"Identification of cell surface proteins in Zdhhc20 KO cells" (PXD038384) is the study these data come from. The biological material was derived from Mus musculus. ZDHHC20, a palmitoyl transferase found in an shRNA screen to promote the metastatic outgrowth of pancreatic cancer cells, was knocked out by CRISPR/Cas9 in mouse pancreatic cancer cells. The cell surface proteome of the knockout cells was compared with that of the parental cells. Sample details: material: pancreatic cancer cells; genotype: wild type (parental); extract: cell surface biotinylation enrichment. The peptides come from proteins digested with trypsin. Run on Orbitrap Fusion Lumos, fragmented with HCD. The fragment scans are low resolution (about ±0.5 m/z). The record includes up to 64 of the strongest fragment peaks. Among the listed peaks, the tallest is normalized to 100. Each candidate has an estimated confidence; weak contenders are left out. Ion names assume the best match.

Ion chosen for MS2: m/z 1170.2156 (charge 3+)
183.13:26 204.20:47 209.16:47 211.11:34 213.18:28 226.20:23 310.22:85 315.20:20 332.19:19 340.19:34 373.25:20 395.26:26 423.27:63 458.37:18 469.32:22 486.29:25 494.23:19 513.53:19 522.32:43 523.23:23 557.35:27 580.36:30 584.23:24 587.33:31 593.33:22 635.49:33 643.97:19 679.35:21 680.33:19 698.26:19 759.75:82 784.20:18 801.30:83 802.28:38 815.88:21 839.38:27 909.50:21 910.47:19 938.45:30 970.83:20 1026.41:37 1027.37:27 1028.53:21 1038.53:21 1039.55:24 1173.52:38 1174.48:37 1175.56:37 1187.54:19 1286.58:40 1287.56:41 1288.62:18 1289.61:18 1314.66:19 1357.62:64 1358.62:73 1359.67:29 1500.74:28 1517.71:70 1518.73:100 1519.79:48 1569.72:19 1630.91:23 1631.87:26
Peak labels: 204.20 y2, 332.19 y3, 580.36 y5, 909.50 y8, 1038.53 y9, 1175.56 y10, 1517.71 y13, 1630.91 y14, 815.88 y14++, 970.83 y17++, 209.16 b2, 340.19 b3, 469.32 b4, 584.23 b5, 698.26 b6, 801.30 b7, 1026.41 b9, 1173.52 b10, 587.33 b10++, 1286.58 b11, 643.97 b11++, 1357.62 b12, 1569.72 b14, 315.20 y3-NH3, 1500.74 y13-NH3, 784.20 b7-NH3, 679.35 y6 or b12++, 802.28 b7 iso1, 1027.37 b9 iso1, 1631.87 y14 iso1
Likeliest peptide: AHMEDNCPQFLAPDPLVIPMNHETEVTFQGK (99%)
Formula: C154H234N40O48S3; Calculated monoisotopic mass: 3507.6261 Da; Precursor mass error: -0.3 ppm; Bond coverage: 19 of 30; Neutral mass: 3507.625 Da; Order not fixed by the main ion series: A1-H2, P8-Q9, P13-D14, P15-V17, P19-N21, T24-V26, T27-F28, G30-K31